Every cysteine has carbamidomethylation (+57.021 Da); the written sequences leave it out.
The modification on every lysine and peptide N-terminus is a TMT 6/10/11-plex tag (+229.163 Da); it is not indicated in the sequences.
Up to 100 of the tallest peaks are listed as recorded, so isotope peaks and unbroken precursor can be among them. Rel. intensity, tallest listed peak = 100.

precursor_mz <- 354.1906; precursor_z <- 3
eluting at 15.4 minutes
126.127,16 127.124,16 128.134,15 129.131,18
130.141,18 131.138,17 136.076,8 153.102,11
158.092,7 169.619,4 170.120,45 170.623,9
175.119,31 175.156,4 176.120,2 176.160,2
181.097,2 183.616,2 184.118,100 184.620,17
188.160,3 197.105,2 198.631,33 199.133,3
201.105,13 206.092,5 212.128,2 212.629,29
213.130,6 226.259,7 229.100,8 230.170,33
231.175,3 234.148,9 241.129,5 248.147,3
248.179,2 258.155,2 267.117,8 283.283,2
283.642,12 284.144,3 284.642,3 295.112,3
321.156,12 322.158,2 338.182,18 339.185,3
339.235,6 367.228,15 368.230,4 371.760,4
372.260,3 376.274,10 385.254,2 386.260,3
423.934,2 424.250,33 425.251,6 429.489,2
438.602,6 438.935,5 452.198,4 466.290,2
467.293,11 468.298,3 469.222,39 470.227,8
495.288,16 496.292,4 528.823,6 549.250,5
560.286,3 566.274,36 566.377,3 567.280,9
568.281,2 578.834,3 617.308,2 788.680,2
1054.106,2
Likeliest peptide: HGAPMYR [high]
Chemical formula: C44[13C]4H74N13[15N]O11S | Share of listed intensity explained: 74% | From protein: Adenosine 3'-phospho 5'-phosphosulfate transporter 1 (SLC35B2, Q8TB61) | Location: 179-185 | Neutral mass: 1059.550 Da | Order not fixed by the main ion series: none
Annotated peaks: 126.127 = tag reporter, 127.124 = tag reporter, 128.134 = tag reporter, 129.131 = tag reporter, 130.141 = tag reporter, 131.138 = tag reporter, 136.076 = imm Y, 158.092 = y1-NH3, 175.119 = y1, 176.120 = y1 M+1, 184.118 = b1²⁺, 184.620 = b1²⁺ M+1, 201.105 = int. PM-CO, 212.629 = b2²⁺, 213.130 = b2²⁺ M+1, 229.100 = int. PM, 230.170 = intact tag, 231.175 = intact tag M+1, 248.147 = b3²⁺, 267.117 = int. MY-CO, 283.642 = y4²⁺, 284.144 = y4²⁺ M+1, 295.112 = int. MY, 321.156 = y2-NH3, 322.158 = y2-NH3 M+1, 338.182 = y2, 339.185 = y2 M+1, 339.235 = a1, 367.228 = b1, 368.230 = b1 M+1, 424.250 = b2, 425.251 = b2 M+1, 452.198 = y3-NH3, 467.293 = a3, 468.298 = a3 M+1, 469.222 = y3, 470.227 = y3 M+1, 495.288 = b3, 496.292 = b3 M+1, 549.250 = y4-NH3, 566.274 = y4, 567.280 = y4 M+1, 568.281 = y4 M+2

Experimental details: Sample origin: Homo sapiens. The sample: strain: SaOS-2; material: osteosarcoma cells; tmt mix: MST4 overexpression and empty vector control, three replicates each. Digestion of the proteins employed trypsin. Mass spectrometer Orbitrap Fusion, fragmentation HCD.